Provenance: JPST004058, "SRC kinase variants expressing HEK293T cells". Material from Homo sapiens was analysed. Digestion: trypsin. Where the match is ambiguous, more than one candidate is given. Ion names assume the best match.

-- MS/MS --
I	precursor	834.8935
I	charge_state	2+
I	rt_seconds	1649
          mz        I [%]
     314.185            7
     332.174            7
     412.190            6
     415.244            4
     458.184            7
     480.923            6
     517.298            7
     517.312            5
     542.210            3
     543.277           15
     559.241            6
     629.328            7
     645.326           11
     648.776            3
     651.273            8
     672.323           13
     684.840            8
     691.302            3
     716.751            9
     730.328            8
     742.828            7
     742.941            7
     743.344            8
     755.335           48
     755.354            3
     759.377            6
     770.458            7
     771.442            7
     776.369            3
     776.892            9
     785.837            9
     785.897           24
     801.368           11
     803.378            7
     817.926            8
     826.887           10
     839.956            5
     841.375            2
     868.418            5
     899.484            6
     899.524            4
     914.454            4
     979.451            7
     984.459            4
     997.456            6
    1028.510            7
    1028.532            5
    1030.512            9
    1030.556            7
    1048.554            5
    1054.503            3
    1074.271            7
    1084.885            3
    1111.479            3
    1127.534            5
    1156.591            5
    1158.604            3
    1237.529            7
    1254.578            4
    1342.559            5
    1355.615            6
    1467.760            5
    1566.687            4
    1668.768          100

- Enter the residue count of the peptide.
  Peptide length = 15 residues.

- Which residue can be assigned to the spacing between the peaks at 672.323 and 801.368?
  That is a gap of 129.045, so it matches glutamate (E) (residue mass 129.043).

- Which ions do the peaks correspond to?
  - y5+, 517.298
- y7+ +S(ph)A, 755.335
- y8+ +I, 868.418
- y9+ +E, 997.456
- y11+ +QE, 1254.578
- y12+ +T, 1355.615
- y13++ +E, 742.828
- b5+, 543.277
- b6+ +E, 672.323
- b7+ +E, 801.368
- b8+ +I, 914.454
- y9-H3PO4+, 899.484
- y9-H2O+, 979.451
- y10-H3PO4+, 1028.532
- y11-H3PO4+, 1156.591
- y11-NH3+, 1237.529
- y12-H3PO4++, 629.328
- b10-H3PO4+, 1054.503
- p-H3PO4++, 785.897
- p+, 1668.768

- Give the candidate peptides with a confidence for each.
  #1 LAETQEEIS(ph)AEVAAK 99%

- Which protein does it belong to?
  Putative RNA-binding protein Luc7-like 2 (LUC7L2, Q9Y383), residues 108 to 122.

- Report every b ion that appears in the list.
  b5, b6, b7 and b8.

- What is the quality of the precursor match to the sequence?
  The deviation from the calculated m/z of 834.8900 is +4.2 ppm.

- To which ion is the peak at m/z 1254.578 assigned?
  That's y11+ at m/z 1254.578, in other words the last 11 residues (QEEISAEVAAK), charge 1+.